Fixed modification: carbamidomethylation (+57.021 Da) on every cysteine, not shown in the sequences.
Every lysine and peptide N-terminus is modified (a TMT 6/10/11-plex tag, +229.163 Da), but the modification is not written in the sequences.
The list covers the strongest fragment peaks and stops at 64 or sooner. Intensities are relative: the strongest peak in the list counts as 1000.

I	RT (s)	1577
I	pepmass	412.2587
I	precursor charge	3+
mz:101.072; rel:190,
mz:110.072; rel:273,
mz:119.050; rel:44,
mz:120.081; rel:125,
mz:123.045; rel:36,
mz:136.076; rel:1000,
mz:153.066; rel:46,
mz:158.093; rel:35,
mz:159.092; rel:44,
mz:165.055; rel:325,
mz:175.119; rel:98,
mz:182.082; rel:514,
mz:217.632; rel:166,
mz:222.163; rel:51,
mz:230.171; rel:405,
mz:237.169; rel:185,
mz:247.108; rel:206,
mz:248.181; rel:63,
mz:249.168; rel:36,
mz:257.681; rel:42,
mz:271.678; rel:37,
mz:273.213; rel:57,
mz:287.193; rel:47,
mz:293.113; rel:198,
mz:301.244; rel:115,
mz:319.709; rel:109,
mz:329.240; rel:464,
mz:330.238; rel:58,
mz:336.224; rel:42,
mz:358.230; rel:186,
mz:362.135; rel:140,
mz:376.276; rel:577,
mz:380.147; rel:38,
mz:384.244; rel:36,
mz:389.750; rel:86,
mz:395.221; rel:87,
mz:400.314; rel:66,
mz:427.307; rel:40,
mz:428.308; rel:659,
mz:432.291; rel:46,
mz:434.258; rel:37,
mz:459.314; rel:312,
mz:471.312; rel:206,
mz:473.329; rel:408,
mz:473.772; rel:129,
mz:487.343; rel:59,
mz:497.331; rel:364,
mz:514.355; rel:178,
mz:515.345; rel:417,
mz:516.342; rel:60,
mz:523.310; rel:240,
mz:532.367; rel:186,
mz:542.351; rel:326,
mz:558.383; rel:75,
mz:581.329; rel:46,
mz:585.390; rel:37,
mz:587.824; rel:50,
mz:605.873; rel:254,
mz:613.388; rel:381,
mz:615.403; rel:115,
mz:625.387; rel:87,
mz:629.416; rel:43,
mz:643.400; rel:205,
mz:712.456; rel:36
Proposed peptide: QIAAVM[+15.9949]K
Estimated confidence: 99%
Theoretical neutral mass: 1233.7521 Da | Matched intensity: 29% | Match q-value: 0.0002 | From protein: Aspartate aminotransferase, cytoplasmic (Got1, P13221) | Residues whose order the peaks leave open: none
Marked peaks:
  376.276 y1
  523.310 y2
  358.230 b1
  471.312 b2
  542.351 b3
  613.388 b4
  712.456 b5
  459.314 y2-CH4SO
  558.383 y3-CH4SO
  629.416 y4-CH4SO
  330.238 a1
  514.355 a3
  585.390 a4
  101.072 Imm-Q
  230.171 cleaved tag

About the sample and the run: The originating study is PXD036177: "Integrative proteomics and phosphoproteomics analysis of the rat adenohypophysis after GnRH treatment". This one is from Rattus norvegicus. Conditions of this sample: material: adenohypophysis; multiplexed conditions: negative control and GnRH (gonadorelin) treated. Protein cleavage by trypsin. MS instrument: Q Exactive HF | fragmentation: HCD.